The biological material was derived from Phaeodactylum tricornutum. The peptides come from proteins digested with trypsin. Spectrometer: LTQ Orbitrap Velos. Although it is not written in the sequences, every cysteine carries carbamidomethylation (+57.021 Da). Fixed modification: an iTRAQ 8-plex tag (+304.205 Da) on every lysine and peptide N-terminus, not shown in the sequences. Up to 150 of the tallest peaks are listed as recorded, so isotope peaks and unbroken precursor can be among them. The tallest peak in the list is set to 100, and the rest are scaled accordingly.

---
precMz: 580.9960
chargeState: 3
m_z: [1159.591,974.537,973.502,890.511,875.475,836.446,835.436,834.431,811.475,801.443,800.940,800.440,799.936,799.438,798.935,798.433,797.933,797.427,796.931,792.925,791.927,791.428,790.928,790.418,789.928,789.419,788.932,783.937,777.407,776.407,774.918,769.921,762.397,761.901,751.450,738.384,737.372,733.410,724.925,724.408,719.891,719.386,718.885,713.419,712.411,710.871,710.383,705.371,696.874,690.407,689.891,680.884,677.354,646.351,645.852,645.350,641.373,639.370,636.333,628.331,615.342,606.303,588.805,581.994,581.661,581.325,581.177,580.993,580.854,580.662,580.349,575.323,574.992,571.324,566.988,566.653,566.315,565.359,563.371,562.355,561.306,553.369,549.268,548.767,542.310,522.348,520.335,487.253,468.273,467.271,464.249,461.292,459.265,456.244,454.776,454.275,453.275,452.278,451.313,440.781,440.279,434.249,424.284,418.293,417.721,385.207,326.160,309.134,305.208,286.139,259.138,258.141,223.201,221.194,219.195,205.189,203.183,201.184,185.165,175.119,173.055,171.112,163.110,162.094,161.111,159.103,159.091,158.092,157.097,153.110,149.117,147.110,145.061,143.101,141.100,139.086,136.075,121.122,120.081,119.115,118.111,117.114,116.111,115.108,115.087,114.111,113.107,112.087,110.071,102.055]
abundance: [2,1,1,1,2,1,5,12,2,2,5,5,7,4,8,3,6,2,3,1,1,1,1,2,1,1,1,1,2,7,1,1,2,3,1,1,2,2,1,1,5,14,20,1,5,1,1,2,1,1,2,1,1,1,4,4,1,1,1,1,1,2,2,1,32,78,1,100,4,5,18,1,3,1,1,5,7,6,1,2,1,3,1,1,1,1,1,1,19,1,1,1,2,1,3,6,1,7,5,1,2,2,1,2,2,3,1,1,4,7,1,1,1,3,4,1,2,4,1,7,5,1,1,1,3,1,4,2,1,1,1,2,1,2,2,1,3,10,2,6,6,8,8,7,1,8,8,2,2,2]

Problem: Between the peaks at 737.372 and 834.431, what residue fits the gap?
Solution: Gap: 97.059 | Match: proline (P) | Residue mass: 97.053

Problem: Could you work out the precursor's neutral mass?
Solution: 1739.966 Da = 3 × (m/z − 1.00728).

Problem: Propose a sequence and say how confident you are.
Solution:
#1 FIWRPTATTSTR (99%)

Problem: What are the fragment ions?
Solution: 175.119 [y1], 464.249 [y4], 636.333 [y6], 737.372 [y7], 834.431 [y8], 417.721 [y8^2], 588.805 [y10^2], 645.350 [y11^2], 452.278 [b1], 565.359 [b2], 751.450 [b3], 454.275 [b4^2], 639.370 [b8^2], 689.891 [b9^2], 733.410 [b10^2], 783.937 [b11^2], 158.092 [y1-NH3], 259.138 [y2-NH3], 973.502 [y9-NH3], 487.253 [y9-NH3^2], 1159.591 [y10-NH3], 890.511 [b4-NH3], 680.884 [b9-H2O^2], 724.408 [b10-H2O^2], 774.918 [b11-H2O^2], 424.284 [a1], 574.992 [prec-H2O^3], 580.993 [prec^3], 112.087 [immonium R-NH3], 159.091 [immonium W], 113.107 [reporter ion], 114.111 [reporter ion], 115.108 [reporter ion], 116.111 [reporter ion], 117.114 [reporter ion], 118.111 [reporter ion], 119.115 [reporter ion], 121.122 [reporter ion], 454.776 [b4^2 13C], 575.323 [prec-H2O^3 13C], 581.325 [prec^3 13C], 581.661 [prec^3 13C2], 581.994 [prec^3 13C3], 645.852 [y11^2 13C], 646.351 [y11^2 13C2], 835.436 [y8 13C], 836.446 [y8 13C2]

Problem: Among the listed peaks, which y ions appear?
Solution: y1, y4, y6, y7, y8, y10 and y11.